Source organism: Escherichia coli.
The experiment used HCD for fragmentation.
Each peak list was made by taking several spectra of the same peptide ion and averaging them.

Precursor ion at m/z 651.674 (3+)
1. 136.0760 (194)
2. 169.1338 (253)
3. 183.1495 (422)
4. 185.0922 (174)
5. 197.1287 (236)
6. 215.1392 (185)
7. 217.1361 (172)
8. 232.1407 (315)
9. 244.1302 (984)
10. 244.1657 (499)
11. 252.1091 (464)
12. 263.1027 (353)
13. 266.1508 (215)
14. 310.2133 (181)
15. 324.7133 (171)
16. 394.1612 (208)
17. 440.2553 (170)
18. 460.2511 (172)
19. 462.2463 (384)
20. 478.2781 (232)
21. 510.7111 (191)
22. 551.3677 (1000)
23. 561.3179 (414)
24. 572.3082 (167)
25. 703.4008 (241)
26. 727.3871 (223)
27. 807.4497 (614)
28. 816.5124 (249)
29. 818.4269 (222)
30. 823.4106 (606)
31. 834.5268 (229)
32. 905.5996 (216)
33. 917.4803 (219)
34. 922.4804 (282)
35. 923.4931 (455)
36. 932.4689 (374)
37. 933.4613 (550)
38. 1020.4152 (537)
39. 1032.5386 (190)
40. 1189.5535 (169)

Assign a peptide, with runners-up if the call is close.
HNPIVFDVVNDSTGTLPK - high

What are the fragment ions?
244.1657 -> y2 | 252.1091 -> b2 | 310.2133 -> int PIV | 462.2463 -> b4 | 561.3179 -> b5 | 572.3082 -> int PIVFD | 703.4008 -> y7 | 818.4269 -> y8 | 823.4106 -> b7 | 922.4804 -> b8 | 932.4689 -> y9

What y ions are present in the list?
y2, y7, y8 and y9.

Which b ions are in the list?
b2, b4, b5, b7 and b8.

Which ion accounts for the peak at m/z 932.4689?
m/z 932.4689 is identified as y9, representing the last 9 residues (NDSTGTLPK), charge 1+.